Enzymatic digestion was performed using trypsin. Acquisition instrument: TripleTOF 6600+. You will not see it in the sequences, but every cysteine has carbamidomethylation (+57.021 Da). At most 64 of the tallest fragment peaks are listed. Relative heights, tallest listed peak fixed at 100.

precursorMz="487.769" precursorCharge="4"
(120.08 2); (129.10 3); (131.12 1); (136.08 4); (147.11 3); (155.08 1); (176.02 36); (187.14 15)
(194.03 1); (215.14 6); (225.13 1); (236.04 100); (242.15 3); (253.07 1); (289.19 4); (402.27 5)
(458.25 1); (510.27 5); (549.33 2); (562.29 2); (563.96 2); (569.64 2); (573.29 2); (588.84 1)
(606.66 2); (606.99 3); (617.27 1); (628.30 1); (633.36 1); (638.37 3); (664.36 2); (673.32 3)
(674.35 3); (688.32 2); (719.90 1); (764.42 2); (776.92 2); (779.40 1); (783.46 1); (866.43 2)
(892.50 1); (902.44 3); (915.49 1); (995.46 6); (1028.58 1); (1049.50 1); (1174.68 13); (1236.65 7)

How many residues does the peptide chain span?
17 residues long.

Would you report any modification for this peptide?
Negative.

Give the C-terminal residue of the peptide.
Lysine [K].

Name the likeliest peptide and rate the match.
1. IQGPNYTPGKKEDLFLK	99%

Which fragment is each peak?
147.11,y1
764.42,y6
892.50,y7
1174.68,y10
638.37,y11^2
719.90,y12^2
776.92,y13^2
569.64,y15^3
242.15,b2
510.27,b5
673.32,b6
129.10,y1-18
225.13,b2-17
120.08,Imm-F
136.08,Imm-Y

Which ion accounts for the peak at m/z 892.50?
The annotation at m/z 892.50 is y7, which stands for the last 7 residues (KEDLFLK), charge 1+.